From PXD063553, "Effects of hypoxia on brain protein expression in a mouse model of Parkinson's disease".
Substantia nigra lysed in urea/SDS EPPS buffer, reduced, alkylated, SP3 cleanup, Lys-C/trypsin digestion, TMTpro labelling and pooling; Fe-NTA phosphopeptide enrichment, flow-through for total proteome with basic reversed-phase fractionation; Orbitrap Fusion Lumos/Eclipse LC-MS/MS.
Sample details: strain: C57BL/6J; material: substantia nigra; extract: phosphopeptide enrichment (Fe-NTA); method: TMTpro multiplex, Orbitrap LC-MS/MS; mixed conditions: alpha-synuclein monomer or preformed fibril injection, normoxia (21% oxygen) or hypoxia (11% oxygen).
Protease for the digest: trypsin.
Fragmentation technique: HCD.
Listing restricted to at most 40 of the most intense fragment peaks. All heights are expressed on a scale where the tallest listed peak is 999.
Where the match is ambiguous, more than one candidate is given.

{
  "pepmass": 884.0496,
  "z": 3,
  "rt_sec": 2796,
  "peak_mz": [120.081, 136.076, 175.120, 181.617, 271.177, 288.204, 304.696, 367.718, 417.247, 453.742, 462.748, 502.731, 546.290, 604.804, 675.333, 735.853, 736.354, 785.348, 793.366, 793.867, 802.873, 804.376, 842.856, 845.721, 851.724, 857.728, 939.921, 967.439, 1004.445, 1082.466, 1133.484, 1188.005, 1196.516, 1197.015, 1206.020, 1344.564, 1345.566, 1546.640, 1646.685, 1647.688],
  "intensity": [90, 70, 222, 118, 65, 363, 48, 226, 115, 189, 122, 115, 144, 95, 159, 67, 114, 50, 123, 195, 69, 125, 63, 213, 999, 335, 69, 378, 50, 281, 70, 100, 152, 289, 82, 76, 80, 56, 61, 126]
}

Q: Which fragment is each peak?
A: 175.120 (y1 +R) | 288.204 (y2 +I) | 417.247 (y3 +E) | 546.290 (y4 +E) | 675.333 (y5 +E) | 804.376 (y6 +E) | 967.439 (y7 +Y) | 1082.466 (y8 +D) | 1344.564 (y10 +FD) | 1646.685 (y13 +TSN) | 304.696 (b2^2+ +(+304.21)-FR) | 502.731 (b6^2+) | 271.177 (y2-NH3) | 367.718 (b4-H3PO4^2+) | 453.742 (b6-H3PO4^2+) | 604.804 (b9-H3PO4^2+) | 735.853 (b11-H3PO4^2+) | 793.366 (b12-H3PO4^2+) | 120.081 (Imm-F) | 136.076 (Imm-Y) | 736.354 (b11-H3PO4^2+ isotope) | 793.867 (b12-H3PO4^2+ isotope) | 1345.566 (y10 isotope)

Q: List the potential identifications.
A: (+304.21)-FRGS(+79.97)GDTSNFDDYEEEEIR (0.99)